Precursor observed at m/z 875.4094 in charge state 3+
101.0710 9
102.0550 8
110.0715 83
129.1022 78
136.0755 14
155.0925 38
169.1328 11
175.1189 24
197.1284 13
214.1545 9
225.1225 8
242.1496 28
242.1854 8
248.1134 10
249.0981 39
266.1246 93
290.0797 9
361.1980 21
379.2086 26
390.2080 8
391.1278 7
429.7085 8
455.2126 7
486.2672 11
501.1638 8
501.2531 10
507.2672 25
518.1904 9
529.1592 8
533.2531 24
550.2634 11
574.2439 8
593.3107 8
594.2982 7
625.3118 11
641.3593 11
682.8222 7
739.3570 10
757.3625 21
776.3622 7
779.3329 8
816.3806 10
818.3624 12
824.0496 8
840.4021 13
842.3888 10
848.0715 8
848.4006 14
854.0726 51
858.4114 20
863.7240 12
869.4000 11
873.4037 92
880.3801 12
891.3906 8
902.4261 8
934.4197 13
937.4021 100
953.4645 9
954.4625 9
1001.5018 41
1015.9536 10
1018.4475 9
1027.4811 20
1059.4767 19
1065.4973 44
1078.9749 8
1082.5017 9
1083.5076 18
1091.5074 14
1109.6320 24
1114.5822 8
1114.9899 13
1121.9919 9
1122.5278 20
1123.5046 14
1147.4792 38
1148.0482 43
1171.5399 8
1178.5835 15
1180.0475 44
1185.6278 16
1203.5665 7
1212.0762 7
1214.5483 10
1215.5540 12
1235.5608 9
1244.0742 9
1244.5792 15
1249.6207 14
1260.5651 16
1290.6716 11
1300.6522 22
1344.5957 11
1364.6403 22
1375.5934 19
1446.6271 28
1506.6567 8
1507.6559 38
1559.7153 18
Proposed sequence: HQIQSYTC(cam)EIDALKGTNDS(fo)LM(ox)R, good
Modifications: carbamidomethylation on C8, formylation on S19 and oxidation on M21
Chemical formula: C108H174N32O40S2
Error: +2.2 ppm
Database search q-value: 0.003
Species: Homo sapiens
Order not shown by the fragments: N17-D18, S19-M21
Peak assignments: 175.1189 [y1 +R], 550.2634 [y4 +S(fo)LM(ox)], 779.3329 [y6 +ND], 880.3801 [y7 +T], 937.4021 [y8 +G], 1065.4973 [y9 +K], 533.2531 [y9^2], 1178.5835 [y10 +L], 1249.6207 [y11 +A], 625.3118 [y11^2], 1364.6403 [y12 +D], 682.8222 [y12^2], 934.4197 [y16^2], 1015.9536 [y17^2 +Y], 1059.4767 [y18^2 +S], 1123.5046 [y19^2 +Q], 1180.0475 [y20^2 +I], 1244.0742 [y21^2 +Q], 266.1246 [b2 +HQ], 379.2086 [b3 +I], 507.2672 [b4 +Q], 594.2982 [b5 +S], 757.3625 [b6 +Y], 858.4114 [b7 +T], 429.7085 [b7^2], 1018.4475 [b8 +C(cam)], 1147.4792 [b9 +E], 574.2439 [b9^2], 1260.5651 [b10 +I], 1375.5934 [b11 +D], 1446.6271 [b12 +A], 1559.7153 [b13 +L], 486.2672 [y4-CH4SO], 816.3806 [y7-CH4SO], 873.4037 [y8-CH4SO], 1001.5018 [y9-CH4SO], 501.2531 [y9-CH4SO^2], 1114.5822 [y10-CH4SO], 1185.6278 [y11-CH4SO], 593.3107 [y11-CH4SO^2], 1300.6522 [y12-CH4SO], 902.4261 [y16-CH4SO^2], 1027.4811 [y18-CH4SO^2], 1091.5074 [y19-CH4SO^2], 1114.9899 [y19-NH3^2], 1148.0482 [y20-CH4SO^2], 1171.5399 [y20-NH3^2], 1212.0762 [y21-CH4SO^2], 1235.5608 [y21-NH3^2], 248.1134 [b2-H2O], 249.0981 [b2-NH3], 361.1980 [b3-H2O], 840.4021 [b7-H2O], 854.0726 [precursor-CH4SO^3], 869.4000 [precursor-H2O^3], 214.1545 [internal QI-CO], 242.1496 [internal QI], 242.1854 [internal LK], 290.0797 [internal C(cam)E], 391.1278 [internal TC(cam)E], 518.1904 [internal C(cam)EID], 101.0710 [imm(Q)], 102.0550 [imm(E)], 110.0715 [imm(H)], 136.0755 [imm(Y)], 1244.5792 [y21^2 iso1]

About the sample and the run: Sample from Homo sapiens. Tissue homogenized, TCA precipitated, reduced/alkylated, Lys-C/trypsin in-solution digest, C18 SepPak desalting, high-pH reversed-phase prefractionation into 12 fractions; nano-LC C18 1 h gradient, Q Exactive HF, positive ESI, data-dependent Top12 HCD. Enzyme used for proteolysis: trypsin. For these spectra the fragmentation method was HCD.